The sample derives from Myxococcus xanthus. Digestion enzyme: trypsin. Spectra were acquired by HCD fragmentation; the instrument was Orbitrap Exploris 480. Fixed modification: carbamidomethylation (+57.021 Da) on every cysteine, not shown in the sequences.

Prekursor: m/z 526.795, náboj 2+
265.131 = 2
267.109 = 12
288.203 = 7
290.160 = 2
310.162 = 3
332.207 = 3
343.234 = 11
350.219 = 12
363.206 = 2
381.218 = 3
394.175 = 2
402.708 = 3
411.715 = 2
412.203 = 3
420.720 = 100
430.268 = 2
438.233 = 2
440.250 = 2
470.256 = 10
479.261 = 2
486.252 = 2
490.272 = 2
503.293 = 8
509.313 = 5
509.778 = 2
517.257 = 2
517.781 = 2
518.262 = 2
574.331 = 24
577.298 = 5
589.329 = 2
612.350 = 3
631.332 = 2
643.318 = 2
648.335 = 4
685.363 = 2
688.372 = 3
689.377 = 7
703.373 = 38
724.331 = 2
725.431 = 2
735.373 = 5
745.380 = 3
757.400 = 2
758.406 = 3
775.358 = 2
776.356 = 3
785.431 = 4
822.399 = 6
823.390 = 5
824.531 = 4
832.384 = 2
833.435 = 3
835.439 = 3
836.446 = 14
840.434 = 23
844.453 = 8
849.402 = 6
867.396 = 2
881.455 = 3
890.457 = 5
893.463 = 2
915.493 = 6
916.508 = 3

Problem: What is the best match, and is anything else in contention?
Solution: LVHEASQLR
Conf.: 0.99
Alternative assignments: none

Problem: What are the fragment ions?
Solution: 288.203 -> y2; 503.293 -> y4; 574.331 -> y5; 703.373 -> y6; 840.434 -> y7; 420.720 -> y7^2; 470.256 -> y8^2; 350.219 -> b3; 479.261 -> b4; 685.363 -> y6-H2O; 411.715 -> y7-H2O^2; 412.203 -> y7-NH3^2; 332.207 -> b3-H2O; 310.162 -> b6-H2O^2; 267.109 -> internal HE

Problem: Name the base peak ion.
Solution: m/z 420.720 is due to y7^2, that is, the last 7 residues (HEASQLR), charge 2+.

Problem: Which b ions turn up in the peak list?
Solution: b3 and b4.